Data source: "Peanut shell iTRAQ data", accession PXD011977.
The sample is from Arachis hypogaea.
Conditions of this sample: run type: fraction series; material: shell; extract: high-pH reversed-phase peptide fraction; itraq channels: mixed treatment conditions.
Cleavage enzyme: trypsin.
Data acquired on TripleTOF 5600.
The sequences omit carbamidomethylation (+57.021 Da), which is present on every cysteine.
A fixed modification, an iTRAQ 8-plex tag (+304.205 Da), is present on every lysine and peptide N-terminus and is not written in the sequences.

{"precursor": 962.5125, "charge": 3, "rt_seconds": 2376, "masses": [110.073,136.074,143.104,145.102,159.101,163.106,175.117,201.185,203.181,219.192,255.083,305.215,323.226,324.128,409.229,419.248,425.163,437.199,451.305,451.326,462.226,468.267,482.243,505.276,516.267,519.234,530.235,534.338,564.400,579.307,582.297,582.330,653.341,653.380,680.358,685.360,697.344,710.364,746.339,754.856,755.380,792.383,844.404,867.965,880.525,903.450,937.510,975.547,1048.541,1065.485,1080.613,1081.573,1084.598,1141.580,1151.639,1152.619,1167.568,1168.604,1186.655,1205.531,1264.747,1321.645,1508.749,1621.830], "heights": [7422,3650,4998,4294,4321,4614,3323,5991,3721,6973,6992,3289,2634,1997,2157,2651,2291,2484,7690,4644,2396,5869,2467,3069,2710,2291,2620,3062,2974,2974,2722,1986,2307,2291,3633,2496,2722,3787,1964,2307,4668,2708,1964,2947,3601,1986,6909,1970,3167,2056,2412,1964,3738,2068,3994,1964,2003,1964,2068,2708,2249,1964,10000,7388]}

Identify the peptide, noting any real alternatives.
YNAGLNFTHADLIASLTVNDK (prob. 99%)

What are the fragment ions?
451.326 y1
880.525 y5
1080.613 y7
1151.639 y8
1264.747 y9
1152.619 y19^2
468.267 b1
582.330 b2
653.341 b3
710.364 b4
937.510 b6
1084.598 b7
697.344 b10^2
1508.749 b11
754.856 b11^2
1621.830 b12
867.965 b13^2
903.450 b14^2
975.547 y6-H2O
1167.568 b8-H2O
1168.604 b8-NH3
746.339 b11-NH3^2
324.128 internal-HAD
110.073 imm(H)
136.074 imm(Y)
305.215 whole tag

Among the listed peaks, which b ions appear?
b1, b2, b3, b4, b6, b7, b10, b11, b12, b13 and b14.